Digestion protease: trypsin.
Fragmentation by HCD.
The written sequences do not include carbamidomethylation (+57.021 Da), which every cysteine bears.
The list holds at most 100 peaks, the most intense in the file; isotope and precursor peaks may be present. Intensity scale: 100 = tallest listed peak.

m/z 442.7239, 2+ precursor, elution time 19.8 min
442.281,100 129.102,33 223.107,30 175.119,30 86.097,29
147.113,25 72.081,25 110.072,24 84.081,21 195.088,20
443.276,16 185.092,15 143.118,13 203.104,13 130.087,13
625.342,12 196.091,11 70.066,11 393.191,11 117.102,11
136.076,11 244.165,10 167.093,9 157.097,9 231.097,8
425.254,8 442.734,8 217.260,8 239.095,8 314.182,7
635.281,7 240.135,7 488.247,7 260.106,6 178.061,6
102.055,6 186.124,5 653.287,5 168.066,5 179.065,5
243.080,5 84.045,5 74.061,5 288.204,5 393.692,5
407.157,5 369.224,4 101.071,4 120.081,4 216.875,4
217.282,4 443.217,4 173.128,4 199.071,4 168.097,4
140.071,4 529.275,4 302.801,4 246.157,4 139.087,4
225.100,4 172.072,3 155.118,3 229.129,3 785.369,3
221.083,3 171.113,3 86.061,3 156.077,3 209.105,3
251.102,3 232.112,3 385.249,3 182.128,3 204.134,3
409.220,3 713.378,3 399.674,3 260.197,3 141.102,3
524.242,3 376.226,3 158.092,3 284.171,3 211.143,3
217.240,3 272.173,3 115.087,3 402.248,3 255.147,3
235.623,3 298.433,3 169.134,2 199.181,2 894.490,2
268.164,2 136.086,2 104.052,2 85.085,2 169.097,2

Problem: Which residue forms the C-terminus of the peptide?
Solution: Arginine, symbol R.

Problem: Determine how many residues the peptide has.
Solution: A total of 7 residues.

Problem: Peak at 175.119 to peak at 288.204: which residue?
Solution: The gap is 113.085, which matches leucine or isoleucine (L/I), residue mass 113.084.

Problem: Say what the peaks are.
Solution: 175.119 -> y1 | 288.204 -> y2 | 425.254 -> y3 | 625.342 -> y5 | 785.369 -> y6 | 393.191 -> y6++ | 260.106 -> b2 | 158.092 -> y1-NH3 | 232.112 -> a2 | 72.081 -> immonium V | 84.045 -> immonium E-H2O | 86.097 -> immonium L/I | 102.055 -> immonium E | 110.072 -> immonium H | 393.692 -> y6++ isotope

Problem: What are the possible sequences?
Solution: VCAEHLR
How sure: fairly confident, 95%

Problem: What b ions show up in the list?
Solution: b2.